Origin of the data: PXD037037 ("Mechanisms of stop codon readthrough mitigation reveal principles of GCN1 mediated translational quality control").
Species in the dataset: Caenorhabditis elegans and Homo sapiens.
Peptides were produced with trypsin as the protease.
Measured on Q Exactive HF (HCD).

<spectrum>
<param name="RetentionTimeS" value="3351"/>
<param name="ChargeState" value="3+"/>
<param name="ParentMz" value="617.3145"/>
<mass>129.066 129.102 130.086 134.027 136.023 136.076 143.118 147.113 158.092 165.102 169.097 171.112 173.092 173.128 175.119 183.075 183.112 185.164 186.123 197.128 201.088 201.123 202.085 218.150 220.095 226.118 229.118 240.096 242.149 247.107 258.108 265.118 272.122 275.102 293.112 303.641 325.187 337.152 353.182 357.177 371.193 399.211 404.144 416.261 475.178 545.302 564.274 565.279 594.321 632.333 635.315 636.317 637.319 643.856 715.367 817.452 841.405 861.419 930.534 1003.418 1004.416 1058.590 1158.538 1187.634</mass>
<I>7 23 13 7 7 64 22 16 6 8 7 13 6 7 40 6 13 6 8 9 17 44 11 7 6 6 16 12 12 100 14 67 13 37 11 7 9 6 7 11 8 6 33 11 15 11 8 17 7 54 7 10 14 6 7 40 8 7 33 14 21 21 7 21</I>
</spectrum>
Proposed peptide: EYEAAVEQLK(+57.02)SEQIR
Confidence in the match: 0.90
Error: -0.0 ppm; Bonds covered: 10 of 14; Precursor neutral mass: 1848.922 Da; Residues whose order the peaks leave open: E1-Y2, E3-A5, Q13-I14
Labelled peaks:
136.076  immonium Y
143.118  AV-CO internal
158.092  y1-NH3+
171.112  AV internal
173.092  EA-CO internal
175.119  y1+
183.075  EA-H2O internal
201.088  EA internal
201.123  VE-CO internal
229.118  VE internal
240.096  EQ-H2O internal
242.149  QL internal
258.108  EQ internal
265.118  a2+
272.122  EAA internal
275.102  b2-H2O+
293.112  b2+
353.182  EQL-H2O internal
357.177  VEQ internal
371.193  EQL internal
404.144  b3-H2O+
416.261  y3+
475.178  b4-H2O+
545.302  y4+
594.321  y9++
632.333  y5+
643.856  y10++
817.452  y6+
930.534  y7+
1058.590  y8+
1187.634  y9+